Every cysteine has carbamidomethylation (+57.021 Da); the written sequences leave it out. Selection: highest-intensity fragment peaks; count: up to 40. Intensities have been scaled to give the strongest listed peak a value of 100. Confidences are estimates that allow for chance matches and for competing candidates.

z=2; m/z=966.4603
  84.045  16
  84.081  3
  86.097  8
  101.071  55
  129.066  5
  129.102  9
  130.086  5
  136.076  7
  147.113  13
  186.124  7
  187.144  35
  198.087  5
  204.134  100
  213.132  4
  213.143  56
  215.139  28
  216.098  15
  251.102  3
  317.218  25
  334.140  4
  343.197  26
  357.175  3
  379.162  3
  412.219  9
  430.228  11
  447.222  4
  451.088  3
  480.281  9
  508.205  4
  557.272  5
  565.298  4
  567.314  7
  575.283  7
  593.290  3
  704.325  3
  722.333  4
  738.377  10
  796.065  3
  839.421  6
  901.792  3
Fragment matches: 147.113: y1 +K | 204.134: y2 +G | 317.218: y3 +I | 480.281: y4 +Y | 567.314: y5 +S | 738.377: y7 +GN | 839.421: y8 +T | 215.139: b2 +TL | 343.197: b3 +Q | 430.228: b4 +S | 593.290: b5 +Y | 722.333: b6 +E | 129.102: y1-H2O | 130.086: y1-NH3 | 186.124: y2-H2O | 412.219: b4-H2O | 575.283: b5-H2O | 704.325: b6-H2O | 187.144: a2 | 565.298: a5 | 198.087: int(QS-H2O) | 216.098: int(QS) | 251.102: int(SY) | 379.162: int(QSY) | 508.205: int(QSYE) | 84.045: immonium E-H2O | 84.081: immonium K-NH3 | 86.097: immonium L/I | 101.071: immonium Q | 136.076: immonium Y
Best hit: TLQSYEGQWTGNSYIGK, 0.99
Modified residues: none; Formula: C86H126N22O29; Calculated mass: 1930.9061 Da; Share of listed intensity explained: 83%; Protein match: Oxysterol binding protein (CNAG_06594, J9VTG0); Position in protein: 273-289; Protein's organism: Cryptococcus neoformans; Precursor neutral mass: 1930.906 Da; Order taken from the database: T1-L2, G7-W9, G11-N12

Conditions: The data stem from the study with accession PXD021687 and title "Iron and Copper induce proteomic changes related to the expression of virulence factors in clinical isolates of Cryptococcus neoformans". The sample was obtained from Cryptococcus neoformans VNI. Conditions of this sample: strain: clinical isolate 2807 (VNI); material: cytoplasmic protein extract of yeast cells; medium: minimal medium. Protease used: trypsin. Instrument = Q Exactive HF.